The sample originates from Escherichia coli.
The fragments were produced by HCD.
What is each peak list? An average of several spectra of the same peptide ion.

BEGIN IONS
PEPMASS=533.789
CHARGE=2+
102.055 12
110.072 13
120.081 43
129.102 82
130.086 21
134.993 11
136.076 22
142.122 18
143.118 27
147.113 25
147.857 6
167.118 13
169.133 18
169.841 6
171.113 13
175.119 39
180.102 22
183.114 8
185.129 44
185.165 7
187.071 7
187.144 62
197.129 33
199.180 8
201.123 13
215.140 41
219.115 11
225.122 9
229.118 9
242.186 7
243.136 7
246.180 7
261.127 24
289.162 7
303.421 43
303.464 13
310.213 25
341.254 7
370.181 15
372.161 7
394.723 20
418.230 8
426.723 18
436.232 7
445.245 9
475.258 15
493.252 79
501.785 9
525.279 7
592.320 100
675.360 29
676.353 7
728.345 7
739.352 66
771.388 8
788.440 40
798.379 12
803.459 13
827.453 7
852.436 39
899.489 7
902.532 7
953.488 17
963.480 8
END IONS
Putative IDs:
1) LTLM(+15.99)VGFNR, firm, 99%
Chemical formula: C47H79N13O13S
Share of listed intensity explained: 55%
Cleavages seen: 8 of 8
Peak labels: 592.32 (y5), 493.25 (y4), 739.35 (y6), 187.14 (a2), 120.08 (Imm-F), 215.14 (b2), 788.44 (y7-CH4SO), 852.44 (y7), 175.12 (y1), 197.13 (b2-H2O), 675.36 (y6-CH4SO), 310.21 (b3-H2O), 261.13 (internal-LM(+15.99)), 394.72 (y7-CH4SO²⁺), 426.72 (y7²⁺), 953.49 (y8), 370.18 (y6²⁺), 475.26 (b4), 501.79 (prec-CH4SO²⁺), 525.28 (prec-NH3²⁺), 676.35 (y6-CH4SO+i), 436.23 (y3), 289.16 (y2)